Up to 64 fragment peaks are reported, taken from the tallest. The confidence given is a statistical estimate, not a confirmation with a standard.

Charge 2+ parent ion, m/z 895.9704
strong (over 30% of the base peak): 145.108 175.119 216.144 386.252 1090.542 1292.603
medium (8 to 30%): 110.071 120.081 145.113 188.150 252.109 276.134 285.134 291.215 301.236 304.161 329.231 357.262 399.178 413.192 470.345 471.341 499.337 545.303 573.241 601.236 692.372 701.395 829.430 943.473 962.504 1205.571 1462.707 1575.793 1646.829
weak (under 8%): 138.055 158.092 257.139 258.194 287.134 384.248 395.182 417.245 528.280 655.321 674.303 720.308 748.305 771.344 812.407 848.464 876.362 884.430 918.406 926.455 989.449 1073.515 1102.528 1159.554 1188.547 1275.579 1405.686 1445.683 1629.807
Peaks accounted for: imm(H) (110.071); imm(F) (120.081); cleaved tag (145.108); y1-NH3 (158.092); y1 (175.119); a1 (188.150); b1 (216.144); internal NH (252.109); internal HF-CO (257.139); internal FQ (276.134); internal HF (285.134); y2-NH3 (287.134); a2 (301.236); y2 (304.161); b2 (329.231); b3 (386.252); internal FNH (399.178); internal HFQ (413.192); y3 (417.245); a4 (471.341); b4 (499.337); y4-NH3 (528.280); y4 (545.303); y5 (692.372); b6 (701.395); y6-NH3 (812.407); y6 (829.430); b7 (848.464); y7-NH3 (926.455); y7 (943.473); b8 (962.504); y8-NH3 (1073.515); y8 (1090.542); y9-NH3 (1188.547); y9 (1205.571); y10-NH3 (1275.579); y10 (1292.603); y11 (1405.686); y12-NH3 (1445.683); y12 (1462.707); y13 (1575.793)
Sequence: [iTRAQ4plex]-ALGISN[Deamidated]FNHFQIER, probability 99%
Mods: an iTRAQ 4-plex tag on the N-terminus and deamidation on N6
Chemical formula: C78[13C]3H123N22[15N]O23
Calculated monoisotopic mass: 1789.9233 Da
Precursor mass error: +1.6 ppm
Cleavages seen: 13 of 13
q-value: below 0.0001
Taxon: Mus musculus
Neutral mass: 1789.926 Da

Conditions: The sample material stems from Mus musculus. Digestion protease: trypsin. Spectra from Q Exactive.